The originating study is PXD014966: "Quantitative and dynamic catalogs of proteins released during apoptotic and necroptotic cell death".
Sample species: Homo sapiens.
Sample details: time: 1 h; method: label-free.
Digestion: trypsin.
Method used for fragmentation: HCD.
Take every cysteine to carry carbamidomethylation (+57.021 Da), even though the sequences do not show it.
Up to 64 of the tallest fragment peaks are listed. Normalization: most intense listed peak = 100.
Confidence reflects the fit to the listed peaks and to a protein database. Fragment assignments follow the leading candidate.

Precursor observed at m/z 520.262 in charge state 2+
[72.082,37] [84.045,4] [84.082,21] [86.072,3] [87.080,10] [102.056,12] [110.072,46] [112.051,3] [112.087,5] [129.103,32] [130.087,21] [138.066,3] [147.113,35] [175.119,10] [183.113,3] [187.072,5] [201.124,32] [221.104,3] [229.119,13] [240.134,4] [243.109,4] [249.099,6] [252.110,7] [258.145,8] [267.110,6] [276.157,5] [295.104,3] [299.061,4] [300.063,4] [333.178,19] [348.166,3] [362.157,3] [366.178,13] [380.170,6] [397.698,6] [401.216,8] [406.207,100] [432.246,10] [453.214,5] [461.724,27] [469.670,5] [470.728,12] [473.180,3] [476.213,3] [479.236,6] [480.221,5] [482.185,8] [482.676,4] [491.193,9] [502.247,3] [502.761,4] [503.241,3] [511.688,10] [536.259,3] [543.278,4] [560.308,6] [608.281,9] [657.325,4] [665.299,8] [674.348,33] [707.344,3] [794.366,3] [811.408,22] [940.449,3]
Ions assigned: 147.113 is y1 +K | 276.157 is y2 +E | 333.178 is y3 +G | 432.246 is y4 +V | 560.308 is y5 +Q | 674.348 is y6 +N | 811.408 is y7 +H | 406.207 is y7 2+ | 940.449 is y8 +E | 470.728 is y8 2+ | 229.119 is b2 +VE | 366.178 is b3 +H | 480.221 is b4 +N | 608.281 is b5 +Q | 707.344 is b6 +V | 129.103 is y1-H2O | 130.087 is y1-NH3 | 258.145 is y2-H2O | 543.278 is y5-NH3 | 657.325 is y6-NH3 | 397.698 is y7-NH3 2+ | 461.724 is y8-H2O 2+ | 348.166 is b3-H2O | 201.124 is a2 | 187.072 is internal-GE | 243.109 is internal-NQ | 249.099 is internal-EH-H2O | 252.110 is internal-HN | 267.110 is internal-EH | 380.170 is internal-HNQ | 479.236 is internal-HNQV | 72.082 is immonium V | 84.045 is immonium E-H2O | 84.082 is immonium K-NH3 | 102.056 is immonium E | 110.072 is immonium H
Leading candidate: VEHNQVGEK (prob. 0.99)
Modifications: none
Calculated mass: 1038.5094 Da
Share of listed intensity explained: 81%
Cleavages seen: 8 of 8
Source protein: Isoform Gamma of Lamina-associated polypeptide 2, isoforms beta/gamma (TMPO, P42167-2)
Location: 217-225
Stretches of unproven order: none